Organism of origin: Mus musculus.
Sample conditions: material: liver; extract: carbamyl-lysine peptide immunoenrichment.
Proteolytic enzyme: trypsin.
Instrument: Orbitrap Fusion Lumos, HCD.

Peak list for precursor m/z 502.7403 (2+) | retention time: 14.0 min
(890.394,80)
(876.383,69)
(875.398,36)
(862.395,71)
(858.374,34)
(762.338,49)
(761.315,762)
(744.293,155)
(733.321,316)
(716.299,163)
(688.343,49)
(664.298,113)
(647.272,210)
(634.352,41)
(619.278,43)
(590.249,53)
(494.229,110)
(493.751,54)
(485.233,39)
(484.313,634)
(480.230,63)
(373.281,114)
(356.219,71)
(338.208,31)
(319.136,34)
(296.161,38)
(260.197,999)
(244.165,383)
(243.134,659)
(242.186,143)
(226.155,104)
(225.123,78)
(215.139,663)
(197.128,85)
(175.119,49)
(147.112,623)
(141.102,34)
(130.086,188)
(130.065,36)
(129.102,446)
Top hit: RC(+57.02)WSGNPK - secure
Modifications: carbamidomethylation on C2 | Chemical formula: C42H65N15O12S | Intensity explained: 44% | Backbone bonds with an ion: 5 of 7 | Source protein: Urocanate hydratase (Uroc1, Q8VC12) | Species: Mus musculus | Neutral mass: 1003.466 Da | Order not fixed by the main ion series: R1-C2, W3-S4
Labelled peaks: 147.112 (y1), 244.165 (y2), 688.343 (y6), 590.249 (b4), 647.272 (b5), 761.315 (b6), 858.374 (b7), 129.102 (y1-H2O), 130.086 (y1-NH3), 226.155 (y2-H2O), 485.233 (y5-NH3), 744.293 (b6-NH3), 619.278 (a5), 733.321 (a6), 494.229 (precursor-NH3++)